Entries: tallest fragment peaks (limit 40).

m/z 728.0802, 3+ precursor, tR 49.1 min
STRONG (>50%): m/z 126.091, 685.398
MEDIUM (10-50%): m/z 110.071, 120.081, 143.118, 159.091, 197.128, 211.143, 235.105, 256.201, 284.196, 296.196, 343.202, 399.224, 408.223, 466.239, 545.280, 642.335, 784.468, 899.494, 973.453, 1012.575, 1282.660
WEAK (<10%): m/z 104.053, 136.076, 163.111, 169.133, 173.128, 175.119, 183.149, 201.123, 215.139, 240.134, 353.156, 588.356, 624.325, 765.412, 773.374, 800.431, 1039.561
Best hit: ITVVC[+57.0215]AGVK[+42.0106]SILDVPATLQR
ID confidence: highly likely
Calculated monoisotopic mass: 2181.2191 Da
Backbone bonds with an ion: 7 of 19
Source protein: Pseudouridine-5'-phosphate glycosidase (psuG, Q93JJ0)
Residues: 148-167
Peak identities:
- 126.091: imm K(ac)-NH3
- 143.118: imm K(ac)
- 175.119: y1+
- 197.128: b2-H2O+
- 215.139: b2+
- 296.196: b3-H2O+
- 343.202: y6++
- 685.398: y6+
- 784.468: y7+
- 800.431: b8+
- 899.494: y8+
- 1012.575: y9+
- 1039.561: b10-H2O+

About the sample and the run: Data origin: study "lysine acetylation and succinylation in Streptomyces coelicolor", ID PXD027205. Source organism: Streptomyces coelicolor. Recorded for this sample: strain: M145; material: mycelium cells; medium: TSB with 50 mM glucose; time: log phase, 2 days. Enzymatic digestion was performed using trypsin. Acquired on Q Exactive HF-X with HCD.